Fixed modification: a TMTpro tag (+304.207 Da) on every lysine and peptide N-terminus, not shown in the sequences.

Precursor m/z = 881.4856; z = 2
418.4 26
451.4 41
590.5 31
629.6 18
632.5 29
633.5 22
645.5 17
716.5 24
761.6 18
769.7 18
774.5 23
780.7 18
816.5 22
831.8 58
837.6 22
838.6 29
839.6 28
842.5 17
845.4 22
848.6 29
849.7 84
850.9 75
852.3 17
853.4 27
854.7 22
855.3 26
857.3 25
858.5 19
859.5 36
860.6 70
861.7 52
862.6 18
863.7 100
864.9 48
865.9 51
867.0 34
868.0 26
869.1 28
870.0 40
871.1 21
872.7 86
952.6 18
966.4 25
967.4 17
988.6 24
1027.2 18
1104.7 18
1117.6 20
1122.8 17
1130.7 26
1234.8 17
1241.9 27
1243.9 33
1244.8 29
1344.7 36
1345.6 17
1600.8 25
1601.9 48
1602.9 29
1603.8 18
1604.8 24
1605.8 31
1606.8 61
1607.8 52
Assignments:
y_5: 632.5
y_6: 761.6
y_8: 988.6
y_9: 1117.6
y_11: 1344.7
b_1: 418.4
b_3: 645.5
b_4: 774.5
b_7: 1130.7
a_5: 860.6
p-H2O++: 872.7
y_11 isotope: 1345.6
Peptide: LNLENIETENIR - 0.90
Modifications: only the fixed ones | Chemical formula: C69[13C]7H129N19[15N]2O26 | Calculated monoisotopic mass: 1760.9593 Da | Matched intensity: 19% | Protein's organism: Homo sapiens | Order not fixed by the main ion series: N2-L3, N5-I6, T8-R12

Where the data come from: The sample is from Homo sapiens. Conditions of this sample: strain: HEK293T; material: cultured cells; extract: AHA-labelled newly synthesized proteins, streptavidin enrichment. Proteins were digested with trypsin. Run on Orbitrap Fusion Lumos, fragmented with CID. Low-resolution MS/MS; allow 0.5 m/z on fragment masses.